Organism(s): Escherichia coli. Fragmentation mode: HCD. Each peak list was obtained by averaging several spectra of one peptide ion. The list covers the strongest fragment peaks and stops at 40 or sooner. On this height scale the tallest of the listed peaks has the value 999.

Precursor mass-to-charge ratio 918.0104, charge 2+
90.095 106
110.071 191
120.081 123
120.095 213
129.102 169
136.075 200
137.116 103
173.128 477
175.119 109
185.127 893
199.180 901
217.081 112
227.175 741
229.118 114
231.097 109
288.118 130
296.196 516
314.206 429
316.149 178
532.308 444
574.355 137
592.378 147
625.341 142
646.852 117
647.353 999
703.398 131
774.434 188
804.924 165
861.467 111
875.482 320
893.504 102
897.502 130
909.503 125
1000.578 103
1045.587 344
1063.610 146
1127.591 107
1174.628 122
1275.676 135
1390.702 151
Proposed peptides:
1) ILSIDTEGLTAEQIR[Label:13C(6)15N(4)]R[Label:13C(6)15N(4)] 0.99
Mods: a heavy SILAC label on R15 and a heavy SILAC label on R16; Chemical formula: C65[13C]12H135N15[15N]8O27; Order taken from the database: I4-D5, T6-E7, G8-L9, T10-E12, Q13-R15
Assignments: {"647.353": "y11++", "199.180": "a2", "185.127": "y1", "227.175": "b2", "296.196": "b3-H2O", "532.308": "y9++", "314.206": "b3", "316.149": "internal-SID", "804.924": "y14++", "592.378": "y4", "1063.610": "y9", "288.118": "internal-TEG", "909.503": "p-NH3++", "229.118": "internal-ID", "217.081": "internal-DT", "861.467": "y15++", "231.097": "internal-TE", "893.504": "y7"}